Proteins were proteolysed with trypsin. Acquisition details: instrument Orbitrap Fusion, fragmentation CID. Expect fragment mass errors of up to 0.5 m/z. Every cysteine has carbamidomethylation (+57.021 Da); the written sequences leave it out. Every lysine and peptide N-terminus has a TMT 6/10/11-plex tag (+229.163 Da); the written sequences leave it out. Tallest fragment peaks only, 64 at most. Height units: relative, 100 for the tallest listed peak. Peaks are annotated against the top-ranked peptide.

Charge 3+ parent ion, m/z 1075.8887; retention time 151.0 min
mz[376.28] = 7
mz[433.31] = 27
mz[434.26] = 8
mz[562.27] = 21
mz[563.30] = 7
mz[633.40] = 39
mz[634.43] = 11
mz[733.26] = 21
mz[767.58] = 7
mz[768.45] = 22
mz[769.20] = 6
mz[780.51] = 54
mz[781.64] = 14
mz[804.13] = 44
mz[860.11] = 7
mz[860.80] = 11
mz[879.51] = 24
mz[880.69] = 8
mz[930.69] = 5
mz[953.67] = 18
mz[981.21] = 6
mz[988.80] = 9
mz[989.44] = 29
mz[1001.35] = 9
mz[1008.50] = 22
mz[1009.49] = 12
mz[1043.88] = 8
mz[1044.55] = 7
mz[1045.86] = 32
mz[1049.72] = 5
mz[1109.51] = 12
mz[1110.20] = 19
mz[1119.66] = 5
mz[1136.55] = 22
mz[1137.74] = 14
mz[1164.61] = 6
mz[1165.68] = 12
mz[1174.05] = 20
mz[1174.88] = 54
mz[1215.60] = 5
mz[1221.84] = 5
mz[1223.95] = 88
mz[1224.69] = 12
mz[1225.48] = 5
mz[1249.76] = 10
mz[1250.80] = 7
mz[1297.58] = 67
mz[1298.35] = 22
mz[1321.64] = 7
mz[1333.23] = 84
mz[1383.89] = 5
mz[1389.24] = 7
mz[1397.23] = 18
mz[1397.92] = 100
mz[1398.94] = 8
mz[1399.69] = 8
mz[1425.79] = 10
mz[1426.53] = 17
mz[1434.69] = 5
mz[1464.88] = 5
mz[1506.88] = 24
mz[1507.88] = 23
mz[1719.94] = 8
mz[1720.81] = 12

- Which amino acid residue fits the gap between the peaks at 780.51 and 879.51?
  Spacing 99.00 -> valine (V), residue mass 99.07.

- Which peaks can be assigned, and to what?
  y1 = 376.28, y2 = 433.31, y2 iso1 = 434.26, y3 = 562.27, y3 iso1 = 563.30, y4 = 633.40, y4 iso1 = 634.43, b11++ = 733.26, b5 = 767.58, b12++ = 768.45, y5 = 780.51, y5 iso1 = 781.64, b13++ = 804.13, b14++ = 860.80, y6 = 879.51, y6 iso1 = 880.69, b6 = 930.69, b16++ = 953.67, b17++ = 989.44, b7 = 1001.35, y7 = 1008.50, y7 iso1 = 1009.49, b18++ = 1045.86, b19++ = 1109.51, y8-NH3 = 1119.66, y8 = 1136.55, y8 iso1 = 1137.74, b8 = 1164.61, b20++ = 1174.05, b21++ = 1223.95, y9 = 1249.76, y9 iso1 = 1250.80, b22++ = 1297.58, b24++ = 1397.23, b25++ = 1425.79, b11 = 1464.88, y12 = 1506.88, y12 iso1 = 1507.88, b14 = 1719.94

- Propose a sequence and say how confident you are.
  HIDTAYAYGNEAAIGEALQEVFAEGK
Certainty: firm

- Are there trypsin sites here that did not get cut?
  None present.

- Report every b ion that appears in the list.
  b5, b6, b7, b8, b11, b12, b13, b14, b16, b17, b18, b19, b20, b21, b22, b24 and b25.